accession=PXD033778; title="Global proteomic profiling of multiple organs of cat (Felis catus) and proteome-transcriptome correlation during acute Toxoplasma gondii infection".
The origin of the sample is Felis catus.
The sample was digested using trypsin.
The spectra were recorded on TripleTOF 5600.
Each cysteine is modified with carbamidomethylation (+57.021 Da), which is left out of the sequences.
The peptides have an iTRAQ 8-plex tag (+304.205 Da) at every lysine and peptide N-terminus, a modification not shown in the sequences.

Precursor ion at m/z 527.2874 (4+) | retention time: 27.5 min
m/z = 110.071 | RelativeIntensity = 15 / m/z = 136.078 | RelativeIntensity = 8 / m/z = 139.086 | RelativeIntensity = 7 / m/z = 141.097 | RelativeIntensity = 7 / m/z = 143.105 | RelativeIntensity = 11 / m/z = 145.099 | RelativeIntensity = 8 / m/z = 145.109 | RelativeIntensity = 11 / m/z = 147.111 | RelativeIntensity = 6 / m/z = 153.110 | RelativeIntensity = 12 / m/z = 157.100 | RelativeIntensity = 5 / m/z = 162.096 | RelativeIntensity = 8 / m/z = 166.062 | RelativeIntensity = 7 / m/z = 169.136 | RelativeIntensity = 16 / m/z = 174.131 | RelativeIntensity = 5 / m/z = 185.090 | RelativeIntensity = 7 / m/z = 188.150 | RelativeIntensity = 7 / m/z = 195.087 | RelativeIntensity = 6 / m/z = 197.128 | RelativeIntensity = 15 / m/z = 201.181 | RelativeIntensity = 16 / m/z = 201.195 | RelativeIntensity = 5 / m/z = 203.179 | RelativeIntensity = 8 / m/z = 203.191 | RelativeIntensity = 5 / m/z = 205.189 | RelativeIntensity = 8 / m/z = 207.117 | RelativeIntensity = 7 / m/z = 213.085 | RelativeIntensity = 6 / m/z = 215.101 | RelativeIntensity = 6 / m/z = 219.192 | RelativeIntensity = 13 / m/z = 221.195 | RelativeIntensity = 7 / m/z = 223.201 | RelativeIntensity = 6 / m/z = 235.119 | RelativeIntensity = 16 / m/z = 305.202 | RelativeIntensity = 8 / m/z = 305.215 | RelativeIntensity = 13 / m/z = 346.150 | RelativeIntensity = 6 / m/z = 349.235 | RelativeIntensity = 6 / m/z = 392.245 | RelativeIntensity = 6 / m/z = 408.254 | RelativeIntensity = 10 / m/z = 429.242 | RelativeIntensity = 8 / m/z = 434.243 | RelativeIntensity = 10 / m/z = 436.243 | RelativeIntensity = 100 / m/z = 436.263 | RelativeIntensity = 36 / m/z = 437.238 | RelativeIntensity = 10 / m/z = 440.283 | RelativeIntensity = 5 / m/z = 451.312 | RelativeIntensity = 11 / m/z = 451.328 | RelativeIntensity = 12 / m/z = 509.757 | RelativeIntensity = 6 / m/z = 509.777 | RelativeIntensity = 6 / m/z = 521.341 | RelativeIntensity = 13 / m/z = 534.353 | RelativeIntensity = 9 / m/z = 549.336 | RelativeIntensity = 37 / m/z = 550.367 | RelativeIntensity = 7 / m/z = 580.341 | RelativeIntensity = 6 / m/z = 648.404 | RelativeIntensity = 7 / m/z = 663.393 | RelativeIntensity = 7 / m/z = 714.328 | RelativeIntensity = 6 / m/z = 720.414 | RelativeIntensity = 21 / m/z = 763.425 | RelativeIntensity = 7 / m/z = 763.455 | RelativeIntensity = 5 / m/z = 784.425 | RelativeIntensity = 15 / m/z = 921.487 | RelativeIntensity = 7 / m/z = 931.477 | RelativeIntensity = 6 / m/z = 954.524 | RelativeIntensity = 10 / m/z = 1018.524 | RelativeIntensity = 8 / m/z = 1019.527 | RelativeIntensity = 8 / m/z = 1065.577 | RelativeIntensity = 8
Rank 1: MIVDPVEPHGEM(ox)K
Reliability: confident
Chemical formula: C78[13C]14H152N22[15N]2O27S2
Error: +4.5 ppm
Cleavages seen: 7 of 12
Protein's organism: Felis catus
Precursor neutral mass: 2105.120 Da
Identified fragments:
m/z = 110.071 | RelativeIntensity = 15 | ion = immonium H / m/z = 136.078 | RelativeIntensity = 8 | ion = unassigned / m/z = 139.086 | RelativeIntensity = 7 | ion = unassigned / m/z = 141.097 | RelativeIntensity = 7 | ion = unassigned / m/z = 143.105 | RelativeIntensity = 11 | ion = unassigned / m/z = 145.099 | RelativeIntensity = 8 | ion = unassigned / m/z = 145.109 | RelativeIntensity = 11 | ion = unassigned / m/z = 147.111 | RelativeIntensity = 6 | ion = unassigned / m/z = 153.110 | RelativeIntensity = 12 | ion = unassigned / m/z = 157.100 | RelativeIntensity = 5 | ion = unassigned / m/z = 162.096 | RelativeIntensity = 8 | ion = unassigned / m/z = 166.062 | RelativeIntensity = 7 | ion = unassigned / m/z = 169.136 | RelativeIntensity = 16 | ion = unassigned / m/z = 174.131 | RelativeIntensity = 5 | ion = unassigned / m/z = 185.090 | RelativeIntensity = 7 | ion = unassigned / m/z = 188.150 | RelativeIntensity = 7 | ion = unassigned / m/z = 195.087 | RelativeIntensity = 6 | ion = unassigned / m/z = 197.128 | RelativeIntensity = 15 | ion = unassigned / m/z = 201.181 | RelativeIntensity = 16 | ion = unassigned / m/z = 201.195 | RelativeIntensity = 5 | ion = unassigned / m/z = 203.179 | RelativeIntensity = 8 | ion = unassigned / m/z = 203.191 | RelativeIntensity = 5 | ion = unassigned / m/z = 205.189 | RelativeIntensity = 8 | ion = unassigned / m/z = 207.117 | RelativeIntensity = 7 | ion = unassigned / m/z = 213.085 | RelativeIntensity = 6 | ion = unassigned / m/z = 215.101 | RelativeIntensity = 6 | ion = unassigned / m/z = 219.192 | RelativeIntensity = 13 | ion = unassigned / m/z = 221.195 | RelativeIntensity = 7 | ion = unassigned / m/z = 223.201 | RelativeIntensity = 6 | ion = unassigned / m/z = 235.119 | RelativeIntensity = 16 | ion = unassigned / m/z = 305.202 | RelativeIntensity = 8 | ion = unassigned / m/z = 305.215 | RelativeIntensity = 13 | ion = unassigned / m/z = 346.150 | RelativeIntensity = 6 | ion = unassigned / m/z = 349.235 | RelativeIntensity = 6 | ion = unassigned / m/z = 392.245 | RelativeIntensity = 6 | ion = unassigned / m/z = 408.254 | RelativeIntensity = 10 | ion = a1+ / m/z = 429.242 | RelativeIntensity = 8 | ion = unassigned / m/z = 434.243 | RelativeIntensity = 10 | ion = unassigned / m/z = 436.243 | RelativeIntensity = 100 | ion = unassigned / m/z = 436.263 | RelativeIntensity = 36 | ion = unassigned / m/z = 437.238 | RelativeIntensity = 10 | ion = unassigned / m/z = 440.283 | RelativeIntensity = 5 | ion = unassigned / m/z = 451.312 | RelativeIntensity = 11 | ion = y1+ / m/z = 451.328 | RelativeIntensity = 12 | ion = unassigned / m/z = 509.757 | RelativeIntensity = 6 | ion = unassigned / m/z = 509.777 | RelativeIntensity = 6 | ion = y6++ / m/z = 521.341 | RelativeIntensity = 13 | ion = a2+ / m/z = 534.353 | RelativeIntensity = 9 | ion = y2-CH4SO+ / m/z = 549.336 | RelativeIntensity = 37 | ion = b2+ / m/z = 550.367 | RelativeIntensity = 7 | ion = unassigned / m/z = 580.341 | RelativeIntensity = 6 | ion = y2-H2O+ / m/z = 648.404 | RelativeIntensity = 7 | ion = b3+ / m/z = 663.393 | RelativeIntensity = 7 | ion = y3-CH4SO+ / m/z = 714.328 | RelativeIntensity = 6 | ion = unassigned / m/z = 720.414 | RelativeIntensity = 21 | ion = y4-CH4SO+ / m/z = 763.425 | RelativeIntensity = 7 | ion = b4+ / m/z = 763.455 | RelativeIntensity = 5 | ion = unassigned / m/z = 784.425 | RelativeIntensity = 15 | ion = y4+ / m/z = 921.487 | RelativeIntensity = 7 | ion = y5+ / m/z = 931.477 | RelativeIntensity = 6 | ion = unassigned / m/z = 954.524 | RelativeIntensity = 10 | ion = y6-CH4SO+ / m/z = 1018.524 | RelativeIntensity = 8 | ion = y6+ / m/z = 1019.527 | RelativeIntensity = 8 | ion = y6+ M+1 / m/z = 1065.577 | RelativeIntensity = 8 | ion = unassigned